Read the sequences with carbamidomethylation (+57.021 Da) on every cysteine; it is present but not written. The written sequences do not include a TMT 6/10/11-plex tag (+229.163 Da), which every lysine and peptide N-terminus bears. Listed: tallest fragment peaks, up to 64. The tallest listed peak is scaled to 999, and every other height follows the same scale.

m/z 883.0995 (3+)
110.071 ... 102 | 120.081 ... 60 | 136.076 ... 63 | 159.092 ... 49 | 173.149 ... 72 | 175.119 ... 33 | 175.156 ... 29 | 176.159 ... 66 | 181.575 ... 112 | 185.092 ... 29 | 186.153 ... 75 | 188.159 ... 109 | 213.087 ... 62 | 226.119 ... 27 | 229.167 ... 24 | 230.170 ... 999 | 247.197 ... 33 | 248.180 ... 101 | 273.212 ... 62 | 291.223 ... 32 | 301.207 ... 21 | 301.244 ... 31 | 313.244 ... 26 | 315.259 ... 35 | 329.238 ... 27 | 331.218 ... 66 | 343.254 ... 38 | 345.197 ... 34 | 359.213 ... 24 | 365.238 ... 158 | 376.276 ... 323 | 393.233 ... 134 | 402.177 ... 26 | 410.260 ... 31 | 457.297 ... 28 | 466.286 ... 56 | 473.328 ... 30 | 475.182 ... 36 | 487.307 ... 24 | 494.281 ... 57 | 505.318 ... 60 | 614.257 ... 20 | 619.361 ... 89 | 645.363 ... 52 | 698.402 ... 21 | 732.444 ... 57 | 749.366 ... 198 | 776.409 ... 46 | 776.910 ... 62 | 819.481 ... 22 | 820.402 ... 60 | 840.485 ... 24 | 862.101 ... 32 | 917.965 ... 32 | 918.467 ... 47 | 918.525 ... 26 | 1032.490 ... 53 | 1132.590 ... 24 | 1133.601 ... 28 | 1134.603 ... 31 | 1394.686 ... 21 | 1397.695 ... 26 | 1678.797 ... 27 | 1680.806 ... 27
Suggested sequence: YTM[+15.9949]GDAPDFDRSQWLNEK
P(correct): 0.99
Lower-ranked matches: none
Molecular formula: C111[13C]8H177N27[15N]2O37S | Monoisotopic mass: 2646.2790 Da | Mass error: -0.9 ppm | Share of listed intensity explained: 62% | Precursor neutral mass: 2646.277 Da | Residues the ladder does not order: M3-D5, A6-D8, F9-D10, R11-Q13
Matched peaks:
120.081	Imm-F
136.076	Imm-Y
159.092	Imm-W
230.170	intact tag
365.238	a1
376.276	y1
393.233	b1
402.177	int. SQW
466.286	a2
475.182	int. PDFD
487.307	y2-H2O
494.281	b2
505.318	y2
619.361	y3
645.363	y8++
732.444	y4
749.366	b5-CH4SO
776.409	y10++
776.910	y10++ isotope
820.402	b6-CH4SO
917.965	y13++
918.467	y13++ isotope
918.525	y5
1032.490	b8-CH4SO

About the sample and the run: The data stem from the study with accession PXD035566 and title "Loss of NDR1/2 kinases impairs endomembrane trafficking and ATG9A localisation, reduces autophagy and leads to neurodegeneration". The sample was prepared from Mus musculus. Experimental condition: strain: C57BL/6J background; material: hippocampus; time: postnatal day 20; extract: total proteome (phospho-enrichment flow-through), high-pH reversed-phase fraction; tmt mix: 5 control and 5 Ndr1/2 double knockout hippocampi; fraction: high-pH fraction 4. Cleavage enzyme: trypsin. The measurements used Orbitrap Eclipse as the mass spectrometer and HCD for fragmentation.